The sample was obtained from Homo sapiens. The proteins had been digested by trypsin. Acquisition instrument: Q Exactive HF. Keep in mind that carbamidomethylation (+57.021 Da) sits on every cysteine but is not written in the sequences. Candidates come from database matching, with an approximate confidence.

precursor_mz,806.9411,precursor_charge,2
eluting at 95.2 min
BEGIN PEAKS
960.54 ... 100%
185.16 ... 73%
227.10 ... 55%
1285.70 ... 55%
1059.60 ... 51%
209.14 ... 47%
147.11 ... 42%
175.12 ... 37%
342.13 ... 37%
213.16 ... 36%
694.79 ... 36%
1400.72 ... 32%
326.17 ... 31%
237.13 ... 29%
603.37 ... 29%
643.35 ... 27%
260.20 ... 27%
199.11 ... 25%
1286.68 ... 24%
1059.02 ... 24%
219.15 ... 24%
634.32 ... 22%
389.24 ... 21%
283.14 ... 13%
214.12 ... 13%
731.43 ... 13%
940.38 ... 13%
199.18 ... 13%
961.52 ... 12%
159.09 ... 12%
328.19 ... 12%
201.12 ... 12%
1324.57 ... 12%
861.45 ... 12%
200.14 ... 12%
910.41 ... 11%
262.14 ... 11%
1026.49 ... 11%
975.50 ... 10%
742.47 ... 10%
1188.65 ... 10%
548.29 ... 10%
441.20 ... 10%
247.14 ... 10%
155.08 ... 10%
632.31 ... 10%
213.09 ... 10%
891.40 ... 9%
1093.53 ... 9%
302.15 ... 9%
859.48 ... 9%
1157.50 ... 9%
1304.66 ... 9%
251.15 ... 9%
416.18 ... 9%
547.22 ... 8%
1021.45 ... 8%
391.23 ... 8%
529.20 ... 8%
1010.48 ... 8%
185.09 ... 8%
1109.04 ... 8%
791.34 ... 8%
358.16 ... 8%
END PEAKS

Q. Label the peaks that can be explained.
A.
| m/z | ion |
|---|---|
| 147.11 | y1 |
| 260.20 | y2 |
| 389.24 | y3 |
| 603.37 | y5 |
| 731.43 | y6 |
| 859.48 | y7 |
| 960.54 | y8 |
| 1059.60 | y9 |
| 1188.65 | y10 |
| 1285.70 | y11 |
| 643.35 | y11++ |
| 1400.72 | y12 |
| 213.16 | b2 |
| 328.19 | b3 |
| 185.16 | a2 |
| 185.09 | internal DP-CO |
| 199.11 | internal PE-CO |
| 201.12 | internal VT |
| 213.09 | internal DP |
| 227.10 | internal PE |
| 326.17 | internal LDP |
| 342.13 | internal DPE |

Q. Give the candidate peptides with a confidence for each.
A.
* VLDPEVTQQTIELK (confidence 0.99)

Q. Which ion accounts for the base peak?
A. The peak at m/z 960.54 is assigned to y8, which represents the last 8 residues (TQQTIELK), charge 1+.

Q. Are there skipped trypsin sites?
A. No missed cleavages.

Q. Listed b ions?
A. b2 and b3.